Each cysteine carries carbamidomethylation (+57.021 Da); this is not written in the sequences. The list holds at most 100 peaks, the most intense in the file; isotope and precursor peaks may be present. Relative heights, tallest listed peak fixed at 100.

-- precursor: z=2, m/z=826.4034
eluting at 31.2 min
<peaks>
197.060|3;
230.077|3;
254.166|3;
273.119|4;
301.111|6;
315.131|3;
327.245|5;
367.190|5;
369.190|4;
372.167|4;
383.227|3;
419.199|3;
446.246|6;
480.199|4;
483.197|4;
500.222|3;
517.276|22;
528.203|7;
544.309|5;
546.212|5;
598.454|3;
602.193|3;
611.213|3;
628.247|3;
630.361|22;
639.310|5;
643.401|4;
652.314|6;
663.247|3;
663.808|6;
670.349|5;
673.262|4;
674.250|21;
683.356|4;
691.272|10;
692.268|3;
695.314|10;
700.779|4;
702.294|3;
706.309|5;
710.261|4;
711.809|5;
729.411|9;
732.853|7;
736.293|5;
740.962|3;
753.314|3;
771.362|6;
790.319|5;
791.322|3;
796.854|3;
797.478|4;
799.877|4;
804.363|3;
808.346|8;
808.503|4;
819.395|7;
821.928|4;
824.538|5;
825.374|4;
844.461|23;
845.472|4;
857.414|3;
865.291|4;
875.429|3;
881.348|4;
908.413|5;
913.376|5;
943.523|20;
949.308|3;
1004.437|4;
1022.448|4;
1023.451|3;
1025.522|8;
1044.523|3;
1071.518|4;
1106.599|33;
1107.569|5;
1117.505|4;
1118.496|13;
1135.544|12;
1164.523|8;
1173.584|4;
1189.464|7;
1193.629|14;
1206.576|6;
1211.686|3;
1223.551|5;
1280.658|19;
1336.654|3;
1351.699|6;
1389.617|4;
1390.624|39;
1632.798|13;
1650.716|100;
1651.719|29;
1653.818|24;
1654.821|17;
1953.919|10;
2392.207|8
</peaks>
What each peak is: 446.246 [y4]; 517.276 [y5 +A]; 630.361 [y6 +I]; 729.411 [y7 +V]; 844.461 [y8 +D]; 943.523 [y9 +V]; 1106.599 [y10 +Y]; 1193.629 [y11 +S]; 1280.658 [y12 +S]; 1351.699 [y13 +A]; 301.111 [b3 +AND]; 546.212 [b6 +ASS]; 808.346 [b8 +YV]; 1022.448 [b10 +DV]; 1135.544 [b11 +I]; 1206.576 [b12 +A]; 528.203 [b6-H2O]; 691.272 [b7-H2O]; 1004.437 [b10-H2O]; 1117.505 [b11-H2O]; 1118.496 [b11-NH3]; 273.119 [a3]; 845.472 [y8 M+1]; 1023.451 [b10 M+1]
Potential peptides:
1) ANDASSYVDVIAAAER: 99%
PTMs: none
Chemical formula: C69H110N20O27
Calculated monoisotopic mass: 1650.7849 Da
Precursor error: +4.4 ppm
Matched intensity: 32%
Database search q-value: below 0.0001
Observed mass: 1650.792 Da

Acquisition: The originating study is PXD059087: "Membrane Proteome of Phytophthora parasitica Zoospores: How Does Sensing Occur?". Sample origin: Phytophthora nicotianae. Experimental condition: material: zoospore flagella membrane fraction; time: zoospore stage; medium: V8 liquid medium, then 2% water agar for 7 days, zoospores released in water; extract: membrane-enriched (Mem-PER), SDS-PAGE gel band in-gel tryptic digest. The proteins had been digested by trypsin. Spectrometer: timsTOF Pro.